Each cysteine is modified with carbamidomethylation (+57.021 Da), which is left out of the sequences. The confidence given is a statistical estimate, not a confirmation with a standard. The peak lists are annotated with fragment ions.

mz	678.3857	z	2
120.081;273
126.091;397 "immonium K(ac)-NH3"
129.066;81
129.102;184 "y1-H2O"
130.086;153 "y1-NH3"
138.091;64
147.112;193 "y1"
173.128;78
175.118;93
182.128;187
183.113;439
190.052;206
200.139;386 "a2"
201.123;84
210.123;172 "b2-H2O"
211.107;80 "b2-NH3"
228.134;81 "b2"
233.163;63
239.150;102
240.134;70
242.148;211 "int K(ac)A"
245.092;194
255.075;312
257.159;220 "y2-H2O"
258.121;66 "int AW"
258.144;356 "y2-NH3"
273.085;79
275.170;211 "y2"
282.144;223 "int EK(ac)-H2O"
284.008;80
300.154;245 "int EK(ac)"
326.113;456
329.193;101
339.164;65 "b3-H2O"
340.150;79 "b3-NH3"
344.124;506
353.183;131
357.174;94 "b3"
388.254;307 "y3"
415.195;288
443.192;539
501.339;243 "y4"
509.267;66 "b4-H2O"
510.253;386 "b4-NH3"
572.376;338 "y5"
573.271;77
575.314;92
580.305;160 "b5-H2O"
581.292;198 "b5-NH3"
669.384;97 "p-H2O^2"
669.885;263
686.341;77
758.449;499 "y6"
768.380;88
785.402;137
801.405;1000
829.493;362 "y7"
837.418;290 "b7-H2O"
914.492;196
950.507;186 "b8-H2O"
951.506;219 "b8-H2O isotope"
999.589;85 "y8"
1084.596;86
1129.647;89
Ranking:
- QVEK(ac)AWALLQK, high
Modifications: acetylation on K4 | Chemical formula: C63H102N16O17 | Calculated mass: 1354.7609 Da | Precursor error: -3.0 ppm | Matched intensity: 51% | Protein match: Bifunctional coenzyme A synthase (COASY, Q13057) | Residues whose order the peaks leave open: Q1-V2

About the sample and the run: Organism(s): Homo sapiens. For digestion, trypsin was used. Precursors were fragmented using HCD.